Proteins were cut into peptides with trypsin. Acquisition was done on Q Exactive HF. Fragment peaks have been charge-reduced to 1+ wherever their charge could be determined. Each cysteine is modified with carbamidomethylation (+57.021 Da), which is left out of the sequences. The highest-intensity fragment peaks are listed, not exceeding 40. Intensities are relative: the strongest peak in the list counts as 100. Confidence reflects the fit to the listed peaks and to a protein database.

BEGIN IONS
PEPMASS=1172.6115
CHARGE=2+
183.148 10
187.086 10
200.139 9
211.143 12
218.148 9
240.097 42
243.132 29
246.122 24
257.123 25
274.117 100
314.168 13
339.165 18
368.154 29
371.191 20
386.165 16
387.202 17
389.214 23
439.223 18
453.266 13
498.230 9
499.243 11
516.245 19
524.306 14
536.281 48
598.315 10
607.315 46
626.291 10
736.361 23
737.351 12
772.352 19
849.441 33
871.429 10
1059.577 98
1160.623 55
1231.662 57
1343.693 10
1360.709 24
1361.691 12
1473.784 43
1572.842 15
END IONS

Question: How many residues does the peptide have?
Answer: 21 amino acid residues.

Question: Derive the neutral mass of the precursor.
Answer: 2343.208 Da, obtained as 2 × (m/z − 1.00728).

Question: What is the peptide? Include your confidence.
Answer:
* SWIEQQVLEATPILEAFGNAK 99%

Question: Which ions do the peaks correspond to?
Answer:
| m/z | ion |
|---|---|
| 183.15 | int PI-CO |
| 200.14 | y2-H2O |
| 211.14 | int PI |
| 218.15 | y2 |
| 243.13 | int IE |
| 246.12 | a2 |
| 257.12 | int QQ |
| 274.12 | b2 |
| 314.17 | int LEA |
| 368.15 | int EQQ-H2O |
| 371.19 | int IEQ |
| 386.17 | int EQQ |
| 387.20 | b3 |
| 389.21 | y4 |
| 453.27 | int PILE |
| 498.23 | b4-H2O |
| 516.25 | b4 |
| 524.31 | int PILEA |
| 536.28 | y5 |
| 607.32 | y6 |
| 626.29 | b5-H2O |
| 736.36 | y7 |
| 772.35 | b6 |
| 849.44 | y8 |
| 871.43 | b7 |
| 1059.58 | y10 |
| 1160.62 | y11 |
| 1231.66 | y12 |
| 1343.69 | y13-NH3 |
| 1360.71 | y13 |
| 1473.78 | y14 |
| 1572.84 | y15 |

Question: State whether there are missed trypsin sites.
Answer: No.

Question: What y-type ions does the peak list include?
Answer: y2, y4, y5, y6, y7, y8, y10, y11, y12, y13, y14 and y15.